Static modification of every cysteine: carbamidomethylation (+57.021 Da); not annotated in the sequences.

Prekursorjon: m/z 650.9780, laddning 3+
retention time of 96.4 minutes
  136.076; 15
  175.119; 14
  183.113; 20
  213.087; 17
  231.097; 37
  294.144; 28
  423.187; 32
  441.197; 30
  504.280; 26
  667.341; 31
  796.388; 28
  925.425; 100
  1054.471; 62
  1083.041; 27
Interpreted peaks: 175.119: y1 +R, 504.280: y4 +EIS, 667.341: y5 +Y, 796.388: y6 +E, 925.425: y7 +E, 1054.471: y8 +E, 441.197: b4, 294.144: b3-H2O, 423.187: b4-H2O, 183.113: a2, 213.087: int TE-H2O, 231.097: int TE, 136.076: imm Y
Candidate: [Gln->pyro-Glu]-QVTEITEIEEEYEISR
P(correct): 90%
Mods: cyclisation to pyroglutamate on the N-terminus
Calculated mass: 1949.9106 Da
Precursor mass error: +0.8 ppm
Cleavages seen: 7 of 15
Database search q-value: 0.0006
Source protein: Titin (Ttn, A2ASS6)
Taxon: Mus musculus
Precursor neutral mass: 1949.912 Da
Order not fixed by the main ion series: Q1-E4, I5-I8, E13-S15

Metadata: Sample source (organism): Mus musculus. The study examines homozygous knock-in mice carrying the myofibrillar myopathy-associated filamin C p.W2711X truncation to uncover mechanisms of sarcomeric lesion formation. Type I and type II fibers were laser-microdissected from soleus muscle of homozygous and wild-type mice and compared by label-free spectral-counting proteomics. Digestion protease: trypsin. The data come from Q Exactive.